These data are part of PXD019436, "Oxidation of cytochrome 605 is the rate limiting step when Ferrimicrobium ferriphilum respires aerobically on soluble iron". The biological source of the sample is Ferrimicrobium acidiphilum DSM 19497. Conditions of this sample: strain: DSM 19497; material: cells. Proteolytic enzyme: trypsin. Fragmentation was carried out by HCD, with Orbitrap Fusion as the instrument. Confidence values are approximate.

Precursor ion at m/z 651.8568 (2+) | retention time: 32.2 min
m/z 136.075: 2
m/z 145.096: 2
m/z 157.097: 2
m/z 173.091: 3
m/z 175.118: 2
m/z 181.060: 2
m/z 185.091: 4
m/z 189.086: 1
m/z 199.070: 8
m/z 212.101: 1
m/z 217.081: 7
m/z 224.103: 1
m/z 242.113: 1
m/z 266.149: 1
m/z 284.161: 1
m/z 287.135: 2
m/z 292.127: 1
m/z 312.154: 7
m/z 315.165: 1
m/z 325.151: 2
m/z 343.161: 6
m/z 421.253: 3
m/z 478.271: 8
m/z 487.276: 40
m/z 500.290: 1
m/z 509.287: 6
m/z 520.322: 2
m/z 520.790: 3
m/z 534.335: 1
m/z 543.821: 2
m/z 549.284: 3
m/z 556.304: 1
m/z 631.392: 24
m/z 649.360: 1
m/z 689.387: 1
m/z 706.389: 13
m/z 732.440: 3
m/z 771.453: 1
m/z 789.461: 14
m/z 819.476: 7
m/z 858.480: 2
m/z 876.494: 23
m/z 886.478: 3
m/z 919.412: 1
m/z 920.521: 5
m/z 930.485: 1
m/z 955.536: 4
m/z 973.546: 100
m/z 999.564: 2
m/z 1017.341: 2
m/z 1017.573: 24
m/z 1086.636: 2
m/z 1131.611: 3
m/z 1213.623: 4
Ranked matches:
  ESIPSGTPLFVR [99%]
Modifications: none
Formula: C59H95N15O18
Calculated monoisotopic mass: 1301.6980 Da
Mass error: +0.8 ppm
Share of listed intensity explained: 72%
Bond coverage: 9 of 11
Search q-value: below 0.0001
Protein match: NADPH dehydrogenase (namA, A0A0D8FYZ3)
Protein's organism: Ferrimicrobium acidiphilum
Neutral mass: 1301.699 Da
Residues whose order the peaks leave open: E1-S2, F10-V11
Fragment annotation: 175.118 (y_1) | 421.253 (y_3) | 534.335 (y_4) | 631.392 (y_5) | 732.440 (y_6) | 789.461 (y_7) | 876.494 (y_8) | 973.546 (y_9) | 487.276 (y_9++) | 1086.636 (y_10) | 543.821 (y_10++) | 217.081 (b_2) | 771.453 (y_7-H2O) | 858.480 (y_8-H2O) | 955.536 (y_9-H2O) | 478.271 (y_9-H2O++) | 199.070 (b_2-H2O) | 312.154 (b_3-H2O) | 189.086 (a_2) | 157.097 (PS-CO internal) | 185.091 (PS internal) | 224.103 (PSG-H2O internal) | 242.113 (PSG internal) | 343.161 (PSGT internal)